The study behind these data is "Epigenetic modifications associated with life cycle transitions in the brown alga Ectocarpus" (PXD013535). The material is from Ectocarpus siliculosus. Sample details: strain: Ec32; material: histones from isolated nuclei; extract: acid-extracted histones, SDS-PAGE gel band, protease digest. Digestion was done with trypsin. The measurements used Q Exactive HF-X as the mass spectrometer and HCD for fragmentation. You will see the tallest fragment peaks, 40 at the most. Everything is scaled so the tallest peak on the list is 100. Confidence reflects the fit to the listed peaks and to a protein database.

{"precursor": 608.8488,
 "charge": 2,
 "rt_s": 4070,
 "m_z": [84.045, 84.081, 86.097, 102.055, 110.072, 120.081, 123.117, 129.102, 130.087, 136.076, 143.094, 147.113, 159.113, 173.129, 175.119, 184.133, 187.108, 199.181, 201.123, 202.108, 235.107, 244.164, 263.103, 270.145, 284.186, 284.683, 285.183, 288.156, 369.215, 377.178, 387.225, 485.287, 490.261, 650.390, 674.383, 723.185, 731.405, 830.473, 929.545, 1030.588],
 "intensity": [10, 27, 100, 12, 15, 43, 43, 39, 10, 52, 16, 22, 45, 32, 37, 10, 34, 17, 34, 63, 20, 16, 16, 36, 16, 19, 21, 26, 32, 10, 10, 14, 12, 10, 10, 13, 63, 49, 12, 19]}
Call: SVTVVGALLSDR [confident]
PTMs: none
Elemental formula: C52H93N15O18
Precursor mass error: +0.6 ppm
Explained intensity: 52%
Bond coverage: 8 of 11
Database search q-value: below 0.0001
Taxon: Ectocarpus siliculosus
Observed mass: 1215.683 Da
Stretches of unproven order: S1-V2, A7-L8, S10-D11
Ions assigned: 86.097: immonium L/I | 159.113: a2 | 173.129: internal VT-28 | 175.119: y1 | 187.108: b2 | 201.123: internal VT | 270.145: b3-18 | 288.156: b3 | 369.215: b4-18 | 377.178: y3 | 387.225: b4 | 490.261: y4 | 674.383: y6 | 731.405: y7 | 830.473: y8 | 929.545: y9 | 1030.588: y10